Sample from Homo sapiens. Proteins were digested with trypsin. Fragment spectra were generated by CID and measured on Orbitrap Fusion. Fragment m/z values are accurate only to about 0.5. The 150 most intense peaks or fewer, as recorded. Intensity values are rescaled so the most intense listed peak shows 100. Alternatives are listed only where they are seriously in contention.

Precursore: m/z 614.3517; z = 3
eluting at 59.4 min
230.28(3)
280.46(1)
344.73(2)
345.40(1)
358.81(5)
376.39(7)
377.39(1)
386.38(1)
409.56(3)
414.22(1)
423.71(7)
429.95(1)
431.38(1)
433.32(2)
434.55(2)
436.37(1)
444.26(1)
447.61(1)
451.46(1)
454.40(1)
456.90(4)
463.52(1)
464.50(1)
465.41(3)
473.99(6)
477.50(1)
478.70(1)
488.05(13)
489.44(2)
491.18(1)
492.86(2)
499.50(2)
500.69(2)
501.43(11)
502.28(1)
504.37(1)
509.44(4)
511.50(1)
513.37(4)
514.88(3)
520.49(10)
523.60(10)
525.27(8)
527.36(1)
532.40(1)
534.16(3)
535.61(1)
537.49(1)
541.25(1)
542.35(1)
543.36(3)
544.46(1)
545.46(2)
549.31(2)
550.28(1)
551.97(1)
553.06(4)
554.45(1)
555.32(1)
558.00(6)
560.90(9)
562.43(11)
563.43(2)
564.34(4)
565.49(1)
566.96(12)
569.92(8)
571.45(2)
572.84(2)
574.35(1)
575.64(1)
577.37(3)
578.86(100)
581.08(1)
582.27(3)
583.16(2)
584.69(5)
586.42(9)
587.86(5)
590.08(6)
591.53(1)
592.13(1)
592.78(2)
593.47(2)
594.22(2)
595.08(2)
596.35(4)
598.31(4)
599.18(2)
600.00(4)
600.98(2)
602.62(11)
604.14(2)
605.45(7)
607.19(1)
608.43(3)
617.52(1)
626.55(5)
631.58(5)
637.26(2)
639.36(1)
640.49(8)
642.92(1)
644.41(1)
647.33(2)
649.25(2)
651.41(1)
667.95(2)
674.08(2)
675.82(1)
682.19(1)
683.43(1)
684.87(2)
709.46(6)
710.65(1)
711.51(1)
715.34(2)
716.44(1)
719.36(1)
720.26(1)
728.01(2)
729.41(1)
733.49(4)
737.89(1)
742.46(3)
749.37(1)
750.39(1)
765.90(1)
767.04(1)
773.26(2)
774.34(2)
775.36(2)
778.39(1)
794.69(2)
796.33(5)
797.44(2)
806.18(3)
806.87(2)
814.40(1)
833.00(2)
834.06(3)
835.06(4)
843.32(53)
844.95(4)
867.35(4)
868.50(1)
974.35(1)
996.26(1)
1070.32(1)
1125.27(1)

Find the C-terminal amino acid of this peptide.
K, that is, lysine.

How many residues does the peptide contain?
Its length is 9 residues.

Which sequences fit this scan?
[TMT6plex]-K[TMT6plex]EEEASFWK[TMT6plex]
Match probability: 99%

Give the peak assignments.
376.39 is y1, 377.39 is y1 isotope, 434.55 is y5^2+, 488.05 is b4^2+, 523.60 is b5^2+, 562.43 is y2, 563.43 is y2 isotope, 566.96 is b6^2+, 640.49 is b7^2+, 709.46 is y3, 710.65 is y3 isotope, 733.49 is b8^2+

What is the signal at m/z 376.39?
m/z 376.39: y1, the last residue (K), charge 1+.

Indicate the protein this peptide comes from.
Uncharacterized protein C1orf198 (C1orf198, Q9H425), residues 184 to 192.